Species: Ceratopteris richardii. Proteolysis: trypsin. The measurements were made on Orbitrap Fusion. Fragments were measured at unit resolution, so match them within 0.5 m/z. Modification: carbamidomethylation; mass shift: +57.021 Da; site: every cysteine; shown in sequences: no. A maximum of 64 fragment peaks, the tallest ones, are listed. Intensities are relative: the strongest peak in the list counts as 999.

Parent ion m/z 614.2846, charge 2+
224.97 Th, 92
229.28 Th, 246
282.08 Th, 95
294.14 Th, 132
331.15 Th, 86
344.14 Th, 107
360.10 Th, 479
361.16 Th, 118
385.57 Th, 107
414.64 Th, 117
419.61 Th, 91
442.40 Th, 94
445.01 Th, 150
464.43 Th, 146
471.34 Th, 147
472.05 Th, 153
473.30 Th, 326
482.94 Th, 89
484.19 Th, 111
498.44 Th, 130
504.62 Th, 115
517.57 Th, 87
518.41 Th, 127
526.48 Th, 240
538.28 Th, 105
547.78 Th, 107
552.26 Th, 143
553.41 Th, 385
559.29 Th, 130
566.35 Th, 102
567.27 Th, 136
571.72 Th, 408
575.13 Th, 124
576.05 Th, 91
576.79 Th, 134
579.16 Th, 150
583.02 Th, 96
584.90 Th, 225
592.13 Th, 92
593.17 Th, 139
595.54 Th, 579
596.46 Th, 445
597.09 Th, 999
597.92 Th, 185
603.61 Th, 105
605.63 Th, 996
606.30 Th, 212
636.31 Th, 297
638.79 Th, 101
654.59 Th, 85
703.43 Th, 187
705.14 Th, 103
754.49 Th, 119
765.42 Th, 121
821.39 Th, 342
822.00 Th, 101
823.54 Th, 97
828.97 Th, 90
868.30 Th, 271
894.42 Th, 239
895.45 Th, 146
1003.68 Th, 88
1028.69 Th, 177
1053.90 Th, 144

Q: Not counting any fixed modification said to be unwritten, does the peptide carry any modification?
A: The answer is no.

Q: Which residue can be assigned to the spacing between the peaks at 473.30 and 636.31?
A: Here the gap is 163.01, a match for tyrosine (Y) with its residue mass of 163.06.

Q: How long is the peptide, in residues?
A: 10 residues long.

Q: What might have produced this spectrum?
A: FGEEEYLGQR [high]

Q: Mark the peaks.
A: y3+ 360.10, y3+ M+1 361.16, y4+ 473.30, b5+ 592.13, precursor-H2O++ 605.63, y5+ 636.31, y6+ 765.42, b7+ 868.30, y7+ 894.42, y7+ M+1 895.45

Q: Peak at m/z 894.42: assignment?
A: m/z 894.42: y7+, the last 7 residues (EEYLGQR), charge 1+.